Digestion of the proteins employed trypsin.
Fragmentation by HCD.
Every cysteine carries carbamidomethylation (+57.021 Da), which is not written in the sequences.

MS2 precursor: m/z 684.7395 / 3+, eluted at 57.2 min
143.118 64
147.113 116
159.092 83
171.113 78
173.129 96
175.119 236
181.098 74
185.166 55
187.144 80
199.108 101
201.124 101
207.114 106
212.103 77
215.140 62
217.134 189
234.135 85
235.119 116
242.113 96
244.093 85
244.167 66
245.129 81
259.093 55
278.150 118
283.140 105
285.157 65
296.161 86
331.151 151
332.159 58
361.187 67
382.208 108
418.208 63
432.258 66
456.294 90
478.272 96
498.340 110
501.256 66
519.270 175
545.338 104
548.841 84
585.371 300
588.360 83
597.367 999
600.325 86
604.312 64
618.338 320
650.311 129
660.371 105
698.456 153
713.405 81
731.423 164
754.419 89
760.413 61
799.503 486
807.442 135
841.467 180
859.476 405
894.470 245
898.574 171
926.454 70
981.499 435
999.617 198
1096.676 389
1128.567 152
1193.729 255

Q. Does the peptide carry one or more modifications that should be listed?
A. No, none.

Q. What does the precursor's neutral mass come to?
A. It comes to 2051.197 Da, via (m/z − 1.00728) × 3.

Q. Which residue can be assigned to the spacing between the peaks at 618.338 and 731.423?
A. Gap of 113.085 observed, consistent with residue mass 113.084 for leucine or isoleucine (L/I).

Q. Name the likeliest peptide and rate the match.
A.
- HPNAVVLQPPTVTISPLIR (near certain)

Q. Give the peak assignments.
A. 597.367 -> y11^2+; 799.503 -> y7; 859.476 -> b8; 1096.676 -> y10; 618.338 -> b6; 585.371 -> y5; 1193.729 -> y11; 175.119 -> y1; 999.617 -> y9; 841.467 -> b8-18; 519.270 -> b5; 898.574 -> y8; 731.423 -> b7; 698.456 -> y6; 331.151 -> b3-18; 278.150 -> internal-PPT-18; 235.119 -> b2; 498.340 -> y4; 382.208 -> internal-PNAV; 283.140 -> internal-PNA; 199.108 -> internal-PT; 201.124 -> internal-TV; 173.129 -> internal-TV-28; 296.161 -> internal-PPT; 600.325 -> b6-18; 548.841 -> y10^2+; 588.360 -> y11-18^2+; 713.405 -> b7-18; 187.144 -> internal-TI-28; 171.113 -> internal-AV; 212.103 -> internal-PN; 181.098 -> internal-PT-18; 501.256 -> b5-18; 285.157 -> internal-NAV; 143.118 -> internal-AV-28; 215.140 -> internal-TI

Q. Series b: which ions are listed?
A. b2, b5, b6, b7 and b8.

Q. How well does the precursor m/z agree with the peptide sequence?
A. Taking 684.7370 as the calculated m/z, the error equals +3.7 ppm.

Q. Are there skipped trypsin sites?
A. No, none.

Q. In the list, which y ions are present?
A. y1, y4, y5, y6, y7, y8, y9, y10 and y11.